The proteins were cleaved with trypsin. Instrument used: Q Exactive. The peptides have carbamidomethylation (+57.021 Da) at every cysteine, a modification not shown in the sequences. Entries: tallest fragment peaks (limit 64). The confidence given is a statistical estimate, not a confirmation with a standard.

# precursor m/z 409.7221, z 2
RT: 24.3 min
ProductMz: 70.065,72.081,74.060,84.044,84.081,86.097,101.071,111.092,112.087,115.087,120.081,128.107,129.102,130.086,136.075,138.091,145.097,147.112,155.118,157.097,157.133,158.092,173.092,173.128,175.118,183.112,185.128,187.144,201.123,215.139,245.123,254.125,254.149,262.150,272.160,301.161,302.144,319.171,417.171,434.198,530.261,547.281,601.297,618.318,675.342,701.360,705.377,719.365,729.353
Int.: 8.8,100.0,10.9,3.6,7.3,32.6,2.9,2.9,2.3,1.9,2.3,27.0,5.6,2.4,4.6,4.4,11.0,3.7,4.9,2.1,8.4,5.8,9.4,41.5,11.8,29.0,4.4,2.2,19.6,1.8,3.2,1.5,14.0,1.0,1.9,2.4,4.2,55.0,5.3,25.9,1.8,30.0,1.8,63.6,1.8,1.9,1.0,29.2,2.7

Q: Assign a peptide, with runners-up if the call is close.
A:
#1 VTALDGSR | 99%

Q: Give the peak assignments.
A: 72.08 is immonium V; 74.06 is immonium T; 86.10 is immonium L/I; 112.09 is immonium R-NH3; 145.10 is TA-CO internal; 157.13 is AL-CO internal; 158.09 is y1-NH3; 173.09 is TA internal; 173.13 is a2; 175.12 is y1; 183.11 is b2-H2O; 185.13 is AL internal; 201.12 is b2; 245.12 is y2-NH3; 254.15 is b3-H2O; 262.15 is y2; 272.16 is b3; 301.16 is y3-H2O; 302.14 is y3-NH3; 319.17 is y3; 417.17 is y4-NH3; 434.20 is y4; 547.28 is y5; 601.30 is y6-NH3; 618.32 is y6; 701.36 is y7-H2O; 719.37 is y7

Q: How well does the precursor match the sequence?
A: +0.3 ppm, based on a calculated m/z of 409.7220.

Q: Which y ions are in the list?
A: y1, y2, y3, y4, y5, y6 and y7.